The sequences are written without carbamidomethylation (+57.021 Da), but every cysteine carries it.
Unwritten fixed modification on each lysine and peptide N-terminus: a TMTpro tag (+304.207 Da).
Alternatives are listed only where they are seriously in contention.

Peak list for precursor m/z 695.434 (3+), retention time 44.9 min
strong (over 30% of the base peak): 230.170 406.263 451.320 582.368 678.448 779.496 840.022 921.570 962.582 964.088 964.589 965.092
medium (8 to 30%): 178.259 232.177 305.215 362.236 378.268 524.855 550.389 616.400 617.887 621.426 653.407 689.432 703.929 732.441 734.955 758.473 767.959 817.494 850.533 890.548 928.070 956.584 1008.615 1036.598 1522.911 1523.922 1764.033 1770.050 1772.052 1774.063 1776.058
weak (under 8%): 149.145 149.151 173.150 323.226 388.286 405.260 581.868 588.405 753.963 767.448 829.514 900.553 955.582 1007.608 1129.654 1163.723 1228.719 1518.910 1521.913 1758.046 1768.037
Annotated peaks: y1 +K (451.32) | y2 +V (550.39) | y3 +A (621.43) | y4 +G (678.45) | y5 +T (779.50) | y6 +A (850.53) | y7 +A (921.57) | y8 +D (1036.60) | y9++ +K (734.96) | y11++ +PI (840.02) | b1 +T (406.26) | b3 +PI (616.40) | b4++ +K (524.86) | b5 +D (1163.72) | b5++ (582.37) | b6++ +A (617.89) | b7++ +A (653.41) | b8++ +T (703.93) | b9++ +G (732.44) | b10++ +A (767.96) | b11++ +V (817.49) | a1 (378.27) | a3 (588.41) | parent-H2O+++ (689.43) | int. PIKD (758.47) | int. PIKDA (829.51) | int. PIKDAA (900.55) | whole tag (305.22)
Proposed sequence: TPIKDAATGAVK
Reliability: confident, 99%
Theoretical neutral mass: 2083.2823 Da
Source protein: Very long-chain specific acyl-CoA dehydrogenase, mitochondrial (Acadvl, P50544)
Protein positions: 266-277
Measured neutral mass: 2083.280 Da

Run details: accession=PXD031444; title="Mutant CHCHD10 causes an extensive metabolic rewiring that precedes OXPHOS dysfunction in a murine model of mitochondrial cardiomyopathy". In terms of species, the sample is from Mus musculus. The sample: material: heart. Peptides were produced with trypsin as the protease. Fragmentation by HCD; spectra measured on Orbitrap Fusion Lumos.